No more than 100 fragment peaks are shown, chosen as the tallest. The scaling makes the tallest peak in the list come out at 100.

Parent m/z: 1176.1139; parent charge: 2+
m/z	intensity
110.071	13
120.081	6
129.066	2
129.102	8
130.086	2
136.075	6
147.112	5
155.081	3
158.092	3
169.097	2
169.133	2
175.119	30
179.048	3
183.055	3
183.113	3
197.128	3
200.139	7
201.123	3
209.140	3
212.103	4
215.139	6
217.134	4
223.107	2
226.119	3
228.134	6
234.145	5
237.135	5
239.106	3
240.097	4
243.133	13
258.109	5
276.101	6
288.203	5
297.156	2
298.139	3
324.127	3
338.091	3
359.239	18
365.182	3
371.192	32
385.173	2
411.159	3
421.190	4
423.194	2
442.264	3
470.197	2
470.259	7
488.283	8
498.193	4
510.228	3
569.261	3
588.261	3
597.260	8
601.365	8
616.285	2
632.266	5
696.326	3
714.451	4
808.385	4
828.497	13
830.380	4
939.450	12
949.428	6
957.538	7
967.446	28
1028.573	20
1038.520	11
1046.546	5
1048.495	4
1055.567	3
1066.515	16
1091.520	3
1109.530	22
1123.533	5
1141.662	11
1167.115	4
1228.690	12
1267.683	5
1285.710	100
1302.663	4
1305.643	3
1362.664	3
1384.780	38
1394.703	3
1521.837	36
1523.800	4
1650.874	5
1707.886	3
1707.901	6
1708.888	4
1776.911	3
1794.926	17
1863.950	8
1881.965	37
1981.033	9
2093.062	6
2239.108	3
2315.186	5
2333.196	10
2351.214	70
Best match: LEQVSSGEHVGSLAENLLEALR
Posterior probability: 99%
Other candidates: none found
Modifications: none
Molecular formula: C100H167N29O36
Precursor error: +0.2 ppm
Explained intensity: 76%
Backbone bonds with an ion: 20 of 21
Neutral mass: 2350.213 Da
Peak identities: {"1285.710": "y12", "2351.214": "p", "1384.780": "y13", "1881.965": "y18", "1521.837": "y14", "371.192": "b3", "175.119": "y1", "967.446": "b9", "1028.573": "y9", "359.239": "y3", "1794.926": "y17", "1066.515": "b10", "828.497": "y7", "243.133": "b2", "110.071": "imm H", "939.450": "a9", "1228.690": "y11", "1038.520": "a10", "1141.662": "y10", "1981.033": "y19", "488.283": "y4", "601.365": "y5", "1863.950": "b18", "957.538": "y8", "200.139": "internal QV-CO", "470.259": "b4", "949.428": "b9-H2O", "1707.901": "y16", "215.139": "a2", "228.134": "internal QV", "1650.874": "y15", "1123.533": "b11", "288.203": "y2", "258.109": "internal EQ", "1046.546": "y20-NH3(2+)", "237.135": "internal HV", "240.097": "internal EQ-H2O", "1048.495": "b10-H2O", "1167.115": "p-H2O(2+)", "714.451": "y6", "209.140": "internal HV-CO", "1305.643": "b13-H2O", "201.123": "internal SL", "411.159": "internal SGEH", "158.092": "y1-NH3", "442.264": "a4", "183.113": "internal SL-H2O", "1776.911": "y17-H2O"}

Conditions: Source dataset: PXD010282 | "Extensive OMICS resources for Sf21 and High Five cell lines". Organisms in this study: Spodoptera frugiperda and Trichoplusia ni. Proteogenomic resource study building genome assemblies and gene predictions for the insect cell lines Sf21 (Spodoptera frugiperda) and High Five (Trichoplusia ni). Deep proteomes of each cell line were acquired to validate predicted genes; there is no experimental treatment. The sample: strain: Sf21; material: cells; extract: tryptic peptides, high pH reversed-phase prefractionated; method: MaxQuant Andromeda peak list, HCD FTMS. The digest was prepared with trypsin. The peak lists were processed by MaxQuant, which moves fragments of known charge to their 1+ m/z.